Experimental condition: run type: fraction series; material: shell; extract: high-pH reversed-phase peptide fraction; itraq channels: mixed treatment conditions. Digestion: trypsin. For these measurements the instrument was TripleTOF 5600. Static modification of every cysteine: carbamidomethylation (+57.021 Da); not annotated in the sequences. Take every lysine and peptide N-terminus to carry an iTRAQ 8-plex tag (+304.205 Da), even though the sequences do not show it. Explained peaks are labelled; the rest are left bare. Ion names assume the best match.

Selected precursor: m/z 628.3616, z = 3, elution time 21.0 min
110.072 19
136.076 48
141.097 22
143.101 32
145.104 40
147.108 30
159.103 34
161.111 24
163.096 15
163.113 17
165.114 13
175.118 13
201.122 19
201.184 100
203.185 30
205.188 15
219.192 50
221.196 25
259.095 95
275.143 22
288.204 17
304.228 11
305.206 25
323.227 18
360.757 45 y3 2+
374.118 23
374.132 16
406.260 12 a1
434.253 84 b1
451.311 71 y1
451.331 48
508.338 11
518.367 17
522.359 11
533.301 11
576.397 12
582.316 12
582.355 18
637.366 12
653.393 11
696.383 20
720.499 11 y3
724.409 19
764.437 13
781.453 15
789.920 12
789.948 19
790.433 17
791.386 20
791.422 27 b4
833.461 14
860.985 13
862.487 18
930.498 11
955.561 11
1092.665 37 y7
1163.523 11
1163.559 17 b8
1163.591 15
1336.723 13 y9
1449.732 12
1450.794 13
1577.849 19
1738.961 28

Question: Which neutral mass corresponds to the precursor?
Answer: The expression (m/z − 1.00728) × 3 evaluates to 1882.063 Da.

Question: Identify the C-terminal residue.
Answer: K = lysine.

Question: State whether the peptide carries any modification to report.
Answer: No.

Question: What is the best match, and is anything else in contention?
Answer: EIEDAVSDLRK, probability 95%

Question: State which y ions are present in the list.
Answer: y1, y3, y7 and y9.